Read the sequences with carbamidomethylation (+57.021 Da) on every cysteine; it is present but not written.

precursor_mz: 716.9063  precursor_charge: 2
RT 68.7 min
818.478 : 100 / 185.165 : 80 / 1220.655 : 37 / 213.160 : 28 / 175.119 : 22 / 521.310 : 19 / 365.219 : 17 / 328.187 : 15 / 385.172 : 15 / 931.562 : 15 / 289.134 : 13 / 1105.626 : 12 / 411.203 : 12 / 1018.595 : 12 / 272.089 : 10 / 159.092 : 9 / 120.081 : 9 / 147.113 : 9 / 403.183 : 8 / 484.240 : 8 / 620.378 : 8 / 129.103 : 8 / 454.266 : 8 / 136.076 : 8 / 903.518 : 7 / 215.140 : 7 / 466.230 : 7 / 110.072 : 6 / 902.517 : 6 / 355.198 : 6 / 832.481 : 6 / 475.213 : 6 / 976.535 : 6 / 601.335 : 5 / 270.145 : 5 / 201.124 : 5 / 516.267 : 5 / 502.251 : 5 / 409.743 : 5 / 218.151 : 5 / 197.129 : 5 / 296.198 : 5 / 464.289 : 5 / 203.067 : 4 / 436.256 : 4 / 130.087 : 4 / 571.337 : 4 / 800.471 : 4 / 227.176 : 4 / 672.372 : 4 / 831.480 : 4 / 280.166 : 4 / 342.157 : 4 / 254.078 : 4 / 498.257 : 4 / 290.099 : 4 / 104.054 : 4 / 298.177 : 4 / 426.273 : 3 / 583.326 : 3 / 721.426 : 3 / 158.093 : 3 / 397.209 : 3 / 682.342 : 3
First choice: LVDSSLPTVGVFAK, high, 99%
Mods: none; Error: +0.5 ppm; Matched intensity: 70%; From protein: Apoptosis-inducing factor 1, mitochondrial (AIFM1, O95831); Species: Homo sapiens; Precursor neutral mass: 1431.798 Da
Ion assignments: 120.081 -> imm. F, 129.103 -> y1-H2O, 130.087 -> y1-NH3, 147.113 -> y1, 185.165 -> a2, 201.124 -> y2-NH3, 203.067 -> internal DS, 213.160 -> b2, 218.151 -> y2, 272.089 -> internal DSS-H2O, 280.166 -> internal SLP-H2O, 290.099 -> internal DSS, 298.177 -> internal SLP, 328.187 -> b3, 355.198 -> internal PTVG, 365.219 -> y3, 397.209 -> b4-H2O, 403.183 -> internal DSSL, 409.743 -> y8++, 454.266 -> internal PTVGV, 464.289 -> y4, 484.240 -> b5-H2O, 502.251 -> b5, 521.310 -> y5, 601.335 -> internal PTVGVF, 620.378 -> y6, 721.426 -> y7, 800.471 -> y8-H2O, 818.478 -> y8, 931.562 -> y9, 1018.595 -> y10, 1105.626 -> y11, 1220.655 -> y12

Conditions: The sample comes from Homo sapiens. Sample details: material: kidney tissue; method: LC-MS/MS, Q Exactive HF. Fragmentation method: HCD.